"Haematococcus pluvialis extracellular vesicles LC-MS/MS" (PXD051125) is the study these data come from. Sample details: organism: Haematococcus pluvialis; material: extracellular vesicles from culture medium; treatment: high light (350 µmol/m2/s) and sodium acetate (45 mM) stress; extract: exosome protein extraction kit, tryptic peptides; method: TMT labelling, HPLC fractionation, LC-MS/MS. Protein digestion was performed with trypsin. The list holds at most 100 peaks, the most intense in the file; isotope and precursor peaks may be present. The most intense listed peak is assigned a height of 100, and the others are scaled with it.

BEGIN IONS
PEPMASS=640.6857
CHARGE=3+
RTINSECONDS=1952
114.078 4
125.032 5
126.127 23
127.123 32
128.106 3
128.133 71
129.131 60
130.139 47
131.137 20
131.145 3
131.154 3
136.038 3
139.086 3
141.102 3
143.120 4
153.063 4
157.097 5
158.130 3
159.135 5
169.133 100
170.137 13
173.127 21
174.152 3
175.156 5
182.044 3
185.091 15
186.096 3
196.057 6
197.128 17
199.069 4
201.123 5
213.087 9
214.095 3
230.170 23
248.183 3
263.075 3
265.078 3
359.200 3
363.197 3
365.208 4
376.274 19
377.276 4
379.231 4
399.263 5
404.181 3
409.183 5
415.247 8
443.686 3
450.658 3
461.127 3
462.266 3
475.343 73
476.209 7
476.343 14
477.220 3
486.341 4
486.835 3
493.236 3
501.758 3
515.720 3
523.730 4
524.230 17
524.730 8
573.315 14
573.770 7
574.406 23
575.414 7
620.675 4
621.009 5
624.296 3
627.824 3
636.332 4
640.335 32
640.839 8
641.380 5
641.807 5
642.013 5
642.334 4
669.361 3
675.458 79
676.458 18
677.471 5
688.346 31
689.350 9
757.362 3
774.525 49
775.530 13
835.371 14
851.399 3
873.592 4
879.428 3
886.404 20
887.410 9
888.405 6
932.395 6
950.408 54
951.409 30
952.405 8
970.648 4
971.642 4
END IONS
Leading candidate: (tmt)-AGGSADM(ox)DPVVTVVK(tmt) (99%)
Formula: C77[13C]8H144N18[15N]2O27S | Theoretical neutral mass: 1919.0440 Da | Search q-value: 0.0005 | Observed mass: 1919.035 Da
Labelled peaks:
tag reporter	126.13
tag reporter	127.12
tag reporter	128.13
tag reporter	129.13
tag reporter	130.14
tag reporter	131.14
tag reporter	131.15
int PV-CO	169.13
int PV-CO isotope	170.14
int VT-CO	173.13
int DP-CO	185.09
int DP-CO isotope	186.10
int PV	197.13
int VT	201.12
int DP	213.09
tag ion	230.17
y1	376.27
y1 isotope	377.28
b3	415.25
y2	475.34
y2 isotope	476.34
b5	573.32
y3	574.41
y3 isotope	575.41
y4	675.46
y4 isotope	676.46
b6	688.35
b6 isotope	689.35
y5	774.53
y5 isotope	775.53
b7	835.37
y6	873.59
b8-CH4SO	886.40
b8-CH4SO isotope	887.41
b8-H2O	932.40
b8	950.41
b8 isotope	951.41
b8 2nd isotope	952.41
y7	970.65